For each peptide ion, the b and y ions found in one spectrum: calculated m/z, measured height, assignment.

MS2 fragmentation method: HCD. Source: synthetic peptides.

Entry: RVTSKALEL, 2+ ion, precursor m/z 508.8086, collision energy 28
443.261, 100 <b8++>
756.473, 53 <b7+>
643.389, 42 <b6+>
378.740, 41 <b7++>
572.352, 33 <b5+>
261.145, 18 <y2+>
132.102, 11 <y1+>
444.257, 10 <b4+>
357.224, 9 <b3+>
322.198, 8 <b6++>
573.361, 8 <y5+>
374.229, 7 <y3+>
885.515, 6 <b8+>
256.177, 4 <b2+>
445.266, 3 <y4+>
286.679, 2 <b5++>
660.393, 2 <y6+>
761.440, 1 <y7+>
860.509, 1 <y8+>

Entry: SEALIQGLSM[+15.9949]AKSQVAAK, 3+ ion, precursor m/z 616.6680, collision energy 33
288.119, 100 <b3+>
217.082, 90 <b2+>
603.829, 38 <y12++>
724.401, 36 <y14++>
667.858, 31 <y13++>
401.203, 25 <b4+>
147.113, 20 <y1+>
289.187, 18 <y3+>
218.150, 16 <y2+>
603.346, 15 <y6+>
1036.546, 15 <y10+>
518.776, 13 <y10++>
816.461, 13 <y16++>
1206.651, 13 <y12+>
802.478, 12 <y8+>
780.943, 10 <y15++>
731.441, 9 <y7+>
575.318, 8 <y11++>
514.287, 7 <b5+>
388.255, 6 <y4+>
475.260, 4 <y9++>
949.514, 4 <y9+>
516.314, 2 <y5+>
699.367, 2 <b7+>
1117.556, 2 <b11+>
1334.710, 2 <y13+>
401.743, 1 <y8++>
899.483, 1 <b9+>

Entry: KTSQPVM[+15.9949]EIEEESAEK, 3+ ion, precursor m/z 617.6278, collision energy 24
821.352, 100 <y7+>
917.440, 41 <b8+>
445.241, 30 <b4+>
692.310, 30 <y6+>
459.223, 28 <b8++>
641.362, 24 <b6+>
703.821, 24 <y12++>
515.766, 17 <b9++>
1063.479, 17 <y9+>
605.761, 16 <y10++>
394.702, 15 <b7++>
934.436, 14 <y8+>
1210.514, 14 <y10+>
321.184, 10 <b6++>
788.397, 10 <b7+>
434.225, 9 <y4+>
563.267, 9 <y5+>
580.287, 8 <b10++>
1030.524, 6 <b9+>
467.722, 5 <y8++>
147.113, 4 <y1+>
542.293, 4 <b5+>
271.650, 3 <b5++>
347.193, 3 <y3+>
411.180, 3 <y7++>
276.155, 2 <y2+>
230.150, 1 <b2+>
1159.566, 1 <b10+>